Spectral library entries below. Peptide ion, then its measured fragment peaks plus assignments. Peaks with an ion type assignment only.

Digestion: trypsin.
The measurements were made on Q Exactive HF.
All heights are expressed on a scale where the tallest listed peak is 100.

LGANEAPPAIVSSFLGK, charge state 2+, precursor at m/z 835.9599
Mz 120.081 Int 20 (F immonium),
Mz 129.102 Int 13 (y1-H2O+),
Mz 147.113 Int 9 (y1+),
Mz 169.097 Int 8 (int(AP)),
Mz 171.113 Int 14 (b2+),
Mz 186.087 Int 7 (int(AN)),
Mz 204.134 Int 8 (y2+),
Mz 242.150 Int 10 (b3+),
Mz 244.093 Int 19 (int(NE)),
Mz 282.180 Int 4 (int(PAI)),
Mz 297.119 Int 8 (int(ANE-H2O)),
Mz 315.129 Int 18 (int(ANE)),
Mz 339.167 Int 4 (b4-NH3+),
Mz 356.192 Int 7 (b4+),
Mz 372.151 Int 6 (int(GANE)),
Mz 379.233 Int 9 (int(PPAI)),
Mz 457.242 Int 4 (a5+),
Mz 468.206 Int 10 (b5-NH3+),
Mz 478.302 Int 8 (int(PPAIV)),
Mz 485.235 Int 7 (b5+),
Mz 539.246 Int 9 (b6-NH3+),
Mz 556.273 Int 11 (b6+),
Mz 558.325 Int 19 (y11++),
Mz 638.349 Int 9 (y6+),
Mz 653.326 Int 2 (b7+),
Mz 737.419 Int 5 (y7+),
Mz 850.501 Int 2 (y8+),
Mz 1018.595 Int 12 (y10+),
Mz 1097.627 Int 2 (y11-H2O+),
Mz 1115.645 Int 100 (y11+),
Mz 1168.663 Int 2 (y12-H2O+),
Mz 1186.683 Int 16 (y12+),
Mz 1187.684 Int 18 (y12+ isotope)
Estimated probability: 0.99

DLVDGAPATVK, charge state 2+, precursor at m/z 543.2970
Mz 84.081 Int 7 (K-NH3 immonium),
Mz 86.097 Int 63 (L/I immonium),
Mz 129.102 Int 12 (y1-H2O+),
Mz 147.113 Int 8 (y1+),
Mz 173.092 Int 6 (int(AT)),
Mz 201.123 Int 100 (a2+),
Mz 229.118 Int 59 (b2+),
Mz 252.134 Int 6 (int(PAT-H2O)),
Mz 270.145 Int 4 (int(PAT)),
Mz 297.156 Int 3 (int(GAPA)),
Mz 328.186 Int 3 (b3+),
Mz 347.228 Int 5 (y3+),
Mz 369.213 Int 2 (int(PATV)),
Mz 515.319 Int 22 (y5+),
Mz 586.357 Int 2 (y6+),
Mz 643.377 Int 17 (y7+),
Mz 740.392 Int 3 (y8-H2O+),
Mz 758.404 Int 34 (y8+),
Mz 857.472 Int 13 (y9+)
Estimated probability: 0.99

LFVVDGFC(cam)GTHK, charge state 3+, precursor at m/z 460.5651
Mz 110.072 Int 10 (H immonium),
Mz 120.081 Int 100 (F immonium),
Mz 129.102 Int 29 (y1-H2O+),
Mz 147.113 Int 20 (y1+),
Mz 159.076 Int 6 (int(GT)),
Mz 171.149 Int 30 (int(VV-CO)),
Mz 199.144 Int 9 (int(VV)),
Mz 219.149 Int 17 (int(FV-CO)),
Mz 233.165 Int 36 (a2+),
Mz 247.144 Int 10 (int(FV)),
Mz 261.160 Int 12 (b2+),
Mz 266.162 Int 2 (y2-H2O+),
Mz 284.172 Int 6 (y2+),
Mz 301.639 Int 2 (y5++),
Mz 375.173 Int 1 (y6++),
Mz 403.684 Int 4 (y7++),
Mz 419.191 Int 1 (int(VDGF)),
Mz 425.211 Int 5 (y4-NH3+),
Mz 442.241 Int 4 (y4+),
Mz 510.732 Int 6 (y9++),
Mz 560.267 Int 2 (y10++),
Mz 602.271 Int 8 (y5+),
Mz 749.338 Int 2 (y6+),
Mz 806.360 Int 10 (y7+),
Mz 903.377 Int 2 (y8-H2O+),
Mz 921.388 Int 18 (y8+),
Mz 1020.456 Int 8 (y9+)
Estimated probability: 0.99